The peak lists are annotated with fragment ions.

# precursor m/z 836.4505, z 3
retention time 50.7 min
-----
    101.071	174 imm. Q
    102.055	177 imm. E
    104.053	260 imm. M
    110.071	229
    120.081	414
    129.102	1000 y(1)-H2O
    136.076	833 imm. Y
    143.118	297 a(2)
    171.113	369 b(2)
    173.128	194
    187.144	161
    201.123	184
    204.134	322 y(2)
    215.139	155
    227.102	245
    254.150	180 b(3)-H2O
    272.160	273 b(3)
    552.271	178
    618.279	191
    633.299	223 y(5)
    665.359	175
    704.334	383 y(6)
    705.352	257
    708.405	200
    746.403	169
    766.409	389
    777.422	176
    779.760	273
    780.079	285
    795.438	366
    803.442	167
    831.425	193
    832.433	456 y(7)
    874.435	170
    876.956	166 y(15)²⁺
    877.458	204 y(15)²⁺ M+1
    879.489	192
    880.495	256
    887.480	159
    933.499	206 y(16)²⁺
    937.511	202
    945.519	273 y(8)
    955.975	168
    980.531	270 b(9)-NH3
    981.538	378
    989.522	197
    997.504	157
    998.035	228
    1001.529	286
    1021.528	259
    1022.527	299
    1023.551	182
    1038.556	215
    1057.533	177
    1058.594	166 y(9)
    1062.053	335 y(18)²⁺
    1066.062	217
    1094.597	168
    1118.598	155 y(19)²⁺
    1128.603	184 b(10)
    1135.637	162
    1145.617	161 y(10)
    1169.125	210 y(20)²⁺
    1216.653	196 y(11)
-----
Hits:
- VATLEQLNKMYASLLKAWQDGK, very strong
Elemental formula: C113H183N29O33S; Theoretical neutral mass: 2506.3254 Da; Matched intensity: 46%; Bonds covered: 14 of 21; From protein: Uncharacterized protein (Amuc_2023, B2UP62); Residues: 146-167; Taxon: Akkermansia muciniphila

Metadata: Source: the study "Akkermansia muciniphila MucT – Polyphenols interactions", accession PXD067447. Species sampled: Akkermansia muciniphila ATCC BAA-835. Digest: trypsin. Instrument: Orbitrap Exploris 480, HCD.